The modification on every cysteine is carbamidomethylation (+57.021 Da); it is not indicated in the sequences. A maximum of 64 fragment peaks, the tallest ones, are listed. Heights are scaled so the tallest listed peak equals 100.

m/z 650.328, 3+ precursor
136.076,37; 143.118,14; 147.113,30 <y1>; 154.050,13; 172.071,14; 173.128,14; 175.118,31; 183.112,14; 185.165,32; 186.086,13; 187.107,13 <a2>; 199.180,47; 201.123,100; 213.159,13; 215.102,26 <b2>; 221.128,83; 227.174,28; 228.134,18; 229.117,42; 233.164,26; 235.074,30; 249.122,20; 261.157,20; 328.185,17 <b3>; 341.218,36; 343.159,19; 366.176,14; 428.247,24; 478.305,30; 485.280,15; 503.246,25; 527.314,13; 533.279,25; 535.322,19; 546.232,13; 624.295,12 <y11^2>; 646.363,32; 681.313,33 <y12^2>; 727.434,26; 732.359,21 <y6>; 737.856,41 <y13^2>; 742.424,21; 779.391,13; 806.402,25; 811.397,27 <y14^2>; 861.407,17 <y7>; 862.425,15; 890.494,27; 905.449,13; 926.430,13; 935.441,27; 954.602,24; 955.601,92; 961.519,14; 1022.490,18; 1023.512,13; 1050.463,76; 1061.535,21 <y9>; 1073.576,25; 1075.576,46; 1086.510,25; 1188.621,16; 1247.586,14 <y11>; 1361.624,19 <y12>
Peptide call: VDLFINGESLEQADDRK
ID confidence: firm, 99%
PTMs: none
Elemental formula: C83H133N23O31
Matched intensity: 17%
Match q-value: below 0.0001
Observed mass: 1947.962 Da
Order not shown by the fragments: V1-D2, G7-E8, S9-L10, Q12-R16

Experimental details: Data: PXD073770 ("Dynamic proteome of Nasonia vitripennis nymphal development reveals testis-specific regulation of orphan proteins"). The sample material stems from Nasonia vitripennis. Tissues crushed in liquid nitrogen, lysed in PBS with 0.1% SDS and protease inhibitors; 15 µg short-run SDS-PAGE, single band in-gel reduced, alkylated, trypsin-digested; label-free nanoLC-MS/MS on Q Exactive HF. The digestion used trypsin. Measured on Q Exactive HF.